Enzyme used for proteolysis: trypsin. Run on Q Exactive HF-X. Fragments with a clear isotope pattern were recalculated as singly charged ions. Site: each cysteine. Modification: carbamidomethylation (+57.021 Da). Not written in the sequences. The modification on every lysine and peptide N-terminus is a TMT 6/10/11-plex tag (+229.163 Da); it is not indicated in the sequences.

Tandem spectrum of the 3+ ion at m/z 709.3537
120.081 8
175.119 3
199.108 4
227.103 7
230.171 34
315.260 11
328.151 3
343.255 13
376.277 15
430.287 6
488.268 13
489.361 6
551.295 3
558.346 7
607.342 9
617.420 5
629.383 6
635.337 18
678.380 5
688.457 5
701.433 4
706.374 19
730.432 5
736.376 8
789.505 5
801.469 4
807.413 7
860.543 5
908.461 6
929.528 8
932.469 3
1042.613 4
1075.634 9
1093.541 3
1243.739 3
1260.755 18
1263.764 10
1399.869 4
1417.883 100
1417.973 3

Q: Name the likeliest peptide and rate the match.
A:
1. GSNFAPETGQTAGQFQTR - 0.99

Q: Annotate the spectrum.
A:
120.081: immonium F
175.119: y1
230.171: intact tag
328.151: internal PET
488.268: b3
551.295: y4
607.342: a4
635.337: b4
678.380: a5
706.374: b5
736.376: y6
807.413: y7
908.461: y8
932.469: b7
1093.541: y10

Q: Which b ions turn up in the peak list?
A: b3, b4, b5 and b7.

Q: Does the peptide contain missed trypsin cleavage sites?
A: None present.

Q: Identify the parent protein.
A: Aryl hydrocarbon receptor nuclear translocator (ARNT, P27540), residues 701 to 718.

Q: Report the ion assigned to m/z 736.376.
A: Ion: y6. m/z: 736.376. Corresponds to the last 6 residues (GQFQTR), charge 1+.